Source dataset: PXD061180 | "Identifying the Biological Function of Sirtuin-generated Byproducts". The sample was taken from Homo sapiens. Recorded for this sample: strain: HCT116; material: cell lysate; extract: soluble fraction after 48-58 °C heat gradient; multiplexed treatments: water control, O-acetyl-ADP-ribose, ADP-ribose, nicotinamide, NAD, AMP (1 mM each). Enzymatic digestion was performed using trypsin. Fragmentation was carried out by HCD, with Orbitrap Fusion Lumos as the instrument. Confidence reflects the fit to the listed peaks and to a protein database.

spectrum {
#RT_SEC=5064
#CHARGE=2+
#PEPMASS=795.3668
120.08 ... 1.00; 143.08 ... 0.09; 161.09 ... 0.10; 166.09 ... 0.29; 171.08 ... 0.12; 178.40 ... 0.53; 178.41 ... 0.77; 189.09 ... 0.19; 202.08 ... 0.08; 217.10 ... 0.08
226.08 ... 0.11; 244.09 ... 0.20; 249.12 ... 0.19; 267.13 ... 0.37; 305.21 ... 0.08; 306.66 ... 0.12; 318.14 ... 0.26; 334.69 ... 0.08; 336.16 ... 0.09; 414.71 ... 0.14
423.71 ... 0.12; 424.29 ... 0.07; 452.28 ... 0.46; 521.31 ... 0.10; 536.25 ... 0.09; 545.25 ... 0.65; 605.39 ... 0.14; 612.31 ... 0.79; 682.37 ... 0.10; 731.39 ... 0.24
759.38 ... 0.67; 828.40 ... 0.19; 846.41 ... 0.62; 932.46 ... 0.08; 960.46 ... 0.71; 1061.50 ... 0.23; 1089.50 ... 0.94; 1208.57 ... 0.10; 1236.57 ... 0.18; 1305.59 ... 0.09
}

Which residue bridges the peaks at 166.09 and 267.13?
Here the gap is 101.04, a match for threonine (T) with its residue mass of 101.05.

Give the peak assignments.
120.08: F immonium
161.09: internal ST-28
166.09: y1
171.08: internal ST-18
189.09: internal ST
202.08: internal SN
226.08: internal NE-18
244.09: internal NE
249.12: y2-18
267.13: y2
305.21: tag ion
336.16: y3-18
424.29: a1
452.28: b1
612.31: b2
731.39: a3
759.38: b3
828.40: b4-18
846.41: b4
932.46: a5
960.46: b5
1061.50: a6
1089.50: b6
1208.57: a7
1236.57: b7
1305.59: b8-18

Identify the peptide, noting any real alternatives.
#1 (+304.21)-FC(+57.02)FSNEFSTF (prob. 0.99)

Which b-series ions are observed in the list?
b1, b2, b3, b4, b5, b6 and b7.

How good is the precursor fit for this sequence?
Theory gives m/z 795.3669; the error is then -0.1 ppm.

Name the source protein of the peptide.
Transmembrane emp24 domain-containing protein 3 (TMED3, Q9Y3Q3), residues 100 to 109; it is shared, with other genes numbering 2.

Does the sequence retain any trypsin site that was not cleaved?
None present.